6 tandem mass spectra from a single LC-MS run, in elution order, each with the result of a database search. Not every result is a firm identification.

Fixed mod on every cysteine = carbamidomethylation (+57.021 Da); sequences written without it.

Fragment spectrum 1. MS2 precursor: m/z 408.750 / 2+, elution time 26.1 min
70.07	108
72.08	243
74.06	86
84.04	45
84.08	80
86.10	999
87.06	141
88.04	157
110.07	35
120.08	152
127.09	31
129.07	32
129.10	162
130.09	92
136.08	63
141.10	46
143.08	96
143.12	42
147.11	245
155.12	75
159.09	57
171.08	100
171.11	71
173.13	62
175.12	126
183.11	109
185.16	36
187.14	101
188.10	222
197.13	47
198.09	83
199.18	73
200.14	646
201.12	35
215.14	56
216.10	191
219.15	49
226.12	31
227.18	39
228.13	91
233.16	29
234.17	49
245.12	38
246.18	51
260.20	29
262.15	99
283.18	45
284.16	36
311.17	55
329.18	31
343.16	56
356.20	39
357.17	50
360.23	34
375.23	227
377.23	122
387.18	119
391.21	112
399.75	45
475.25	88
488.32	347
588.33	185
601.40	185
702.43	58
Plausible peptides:
#1 NTLLLSR - favoured
Assigned peaks: y1 at 175.12 | y2 at 262.15 | y3 at 375.23 | y4 at 488.32 | y5 at 601.40 | b2 at 216.10 | b3 at 329.18 | y2-NH3 at 245.12 | b2-H2O at 198.09 | b3-H2O at 311.17 | a1 at 87.06 | a2 at 188.10 | T immonium at 74.06 | L/I immonium at 86.10

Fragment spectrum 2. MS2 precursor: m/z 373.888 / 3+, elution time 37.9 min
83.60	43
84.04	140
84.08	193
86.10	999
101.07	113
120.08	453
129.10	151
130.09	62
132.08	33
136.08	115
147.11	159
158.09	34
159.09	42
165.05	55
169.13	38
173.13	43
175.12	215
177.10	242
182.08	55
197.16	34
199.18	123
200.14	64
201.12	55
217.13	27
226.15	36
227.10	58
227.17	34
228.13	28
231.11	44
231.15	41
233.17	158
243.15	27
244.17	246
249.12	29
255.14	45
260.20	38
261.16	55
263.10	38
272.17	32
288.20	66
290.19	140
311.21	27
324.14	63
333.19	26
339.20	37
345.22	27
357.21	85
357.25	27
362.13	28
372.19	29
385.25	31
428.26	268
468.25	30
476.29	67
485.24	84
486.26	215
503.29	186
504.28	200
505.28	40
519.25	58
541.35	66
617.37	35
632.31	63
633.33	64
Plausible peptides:
#1 KLDFLQSIR - uncertain
Assigned peaks: y1 at 175.12 | y2 at 288.20 | y4 at 503.29 | b3 at 357.21 | b4 at 504.28 | b5 at 617.37 | y1-NH3 at 158.09 | y4-H2O++ at 243.15 | b3-H2O at 339.20 | b4-H2O at 486.26 | a4 at 476.29 | internal SI-CO at 173.13 | internal SI at 201.12 | internal FL-CO at 233.17 | internal FL at 261.16 | internal DF at 263.10 | Q-NH3 immonium at 84.04 | K-NH3 immonium at 84.08 | L/I immonium at 86.10 | Q immonium at 101.07 | F immonium at 120.08

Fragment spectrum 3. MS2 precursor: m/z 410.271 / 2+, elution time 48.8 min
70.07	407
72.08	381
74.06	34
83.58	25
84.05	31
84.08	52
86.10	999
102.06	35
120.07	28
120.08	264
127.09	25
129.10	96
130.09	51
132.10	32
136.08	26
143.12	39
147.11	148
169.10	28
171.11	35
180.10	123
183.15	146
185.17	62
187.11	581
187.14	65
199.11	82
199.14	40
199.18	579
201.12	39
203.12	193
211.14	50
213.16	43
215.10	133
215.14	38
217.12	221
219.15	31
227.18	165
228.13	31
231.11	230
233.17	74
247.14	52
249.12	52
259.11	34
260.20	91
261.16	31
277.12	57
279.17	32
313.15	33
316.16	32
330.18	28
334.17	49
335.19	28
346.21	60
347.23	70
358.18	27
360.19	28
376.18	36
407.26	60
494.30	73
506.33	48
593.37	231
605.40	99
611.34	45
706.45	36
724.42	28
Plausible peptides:
#1 IIVFSLK - probable
Molecular formula: C41H70N8O9
Monoisotopic mass: 818.5266 Da
Source protein: Uncharacterized protein (PSYICH_LOCUS4389, A0A9P0CHN0)
Residues: 372-378
Assigned peaks: y1 at 147.11 | y2 at 260.20 | y3 at 347.23 | y4 at 494.30 | y5 at 593.37 | y6 at 706.45 | b2 at 227.18 | y1-H2O at 129.10 | y1-NH3 at 130.09 | a2 at 199.18 | internal IV-CO at 185.17 | internal SL at 201.12 | internal IV at 213.16 | internal VF-CO at 219.15 | internal VF at 247.14 | internal VFS-H2O at 316.16 | internal VFS at 334.17 | V immonium at 72.08 | K-NH3 immonium at 84.08 | L/I immonium at 86.10 | F immonium at 120.08

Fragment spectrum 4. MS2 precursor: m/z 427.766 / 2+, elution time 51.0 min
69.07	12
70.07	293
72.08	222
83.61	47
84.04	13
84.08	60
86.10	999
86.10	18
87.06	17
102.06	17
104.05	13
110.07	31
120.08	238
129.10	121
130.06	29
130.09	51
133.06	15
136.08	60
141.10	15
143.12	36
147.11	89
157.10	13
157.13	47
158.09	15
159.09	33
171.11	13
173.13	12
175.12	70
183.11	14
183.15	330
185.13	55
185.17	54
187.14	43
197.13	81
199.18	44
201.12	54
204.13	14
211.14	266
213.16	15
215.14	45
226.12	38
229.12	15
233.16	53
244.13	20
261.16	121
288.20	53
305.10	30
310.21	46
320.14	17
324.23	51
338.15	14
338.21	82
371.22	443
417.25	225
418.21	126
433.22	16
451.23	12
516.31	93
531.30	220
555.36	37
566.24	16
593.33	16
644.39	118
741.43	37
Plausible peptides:
#1 LPLIGWR - favoured
Assigned peaks: y1 at 175.12 | y4 at 531.30 | y5 at 644.39 | y6 at 741.43 | y6++ at 371.22 | b2 at 211.14 | b3 at 324.23 | y1-NH3 at 158.09 | a2 at 183.15 | internal IG-CO at 143.12 | internal IG at 171.11 | P immonium at 70.07 | L/I immonium at 86.10 | W immonium at 159.09

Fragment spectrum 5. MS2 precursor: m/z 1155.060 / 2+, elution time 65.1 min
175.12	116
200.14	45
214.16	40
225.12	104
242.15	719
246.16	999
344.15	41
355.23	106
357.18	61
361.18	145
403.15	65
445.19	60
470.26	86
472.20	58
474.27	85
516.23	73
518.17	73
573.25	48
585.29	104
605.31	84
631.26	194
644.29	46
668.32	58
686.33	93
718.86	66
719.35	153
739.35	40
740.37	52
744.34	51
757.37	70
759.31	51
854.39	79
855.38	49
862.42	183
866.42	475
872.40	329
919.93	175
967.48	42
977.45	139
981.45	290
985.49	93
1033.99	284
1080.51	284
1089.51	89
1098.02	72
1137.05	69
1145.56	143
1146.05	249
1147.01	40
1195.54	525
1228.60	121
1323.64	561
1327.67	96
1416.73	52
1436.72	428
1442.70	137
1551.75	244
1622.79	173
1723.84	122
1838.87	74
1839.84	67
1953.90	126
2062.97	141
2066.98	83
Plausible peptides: no reliable match

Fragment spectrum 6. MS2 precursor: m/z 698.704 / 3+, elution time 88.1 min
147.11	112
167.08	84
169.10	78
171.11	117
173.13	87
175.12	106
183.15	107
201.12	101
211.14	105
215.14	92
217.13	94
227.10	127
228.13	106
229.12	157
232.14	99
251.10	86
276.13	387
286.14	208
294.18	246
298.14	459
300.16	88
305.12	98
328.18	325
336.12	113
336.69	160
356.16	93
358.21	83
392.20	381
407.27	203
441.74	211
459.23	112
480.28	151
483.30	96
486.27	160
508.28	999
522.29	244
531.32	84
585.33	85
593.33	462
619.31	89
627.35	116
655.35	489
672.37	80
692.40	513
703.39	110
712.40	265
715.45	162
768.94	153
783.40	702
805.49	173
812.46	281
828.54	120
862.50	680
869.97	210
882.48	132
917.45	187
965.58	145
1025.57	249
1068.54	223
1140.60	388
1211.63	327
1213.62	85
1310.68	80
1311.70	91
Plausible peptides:
#1 [-17.0265]-QMLDSLEESIHITVNILR - probable
Molecular formula: C91H152N24O30S
Monoisotopic mass: 2093.0827 Da
Source protein: C2H2-type domain-containing protein (PSYICH_LOCUS9423, A0A9P0CY45)
Residues: 216-233
Assigned peaks: y1 at 175.12 | y6 at 715.45 | y7 at 828.54 | y8 at 965.58 | y8++ at 483.30 | y12++ at 712.40 | y13++ at 768.94 | y14++ at 812.46 | y15++ at 869.97 | b3 at 356.16 | y9-NH3++ at 531.32 | y12-H2O++ at 703.39

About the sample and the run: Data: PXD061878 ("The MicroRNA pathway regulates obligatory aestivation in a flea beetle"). The sample originates from Psylliodes chrysocephalus. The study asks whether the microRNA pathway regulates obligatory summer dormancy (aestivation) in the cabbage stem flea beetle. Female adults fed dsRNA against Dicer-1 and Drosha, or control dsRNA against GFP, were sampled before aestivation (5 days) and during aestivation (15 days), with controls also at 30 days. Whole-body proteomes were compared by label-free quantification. Sample details: material: whole body, adult females (pool of 4). Proteins were cut into peptides with trypsin. Fragmentation: HCD; instrument: Q Exactive.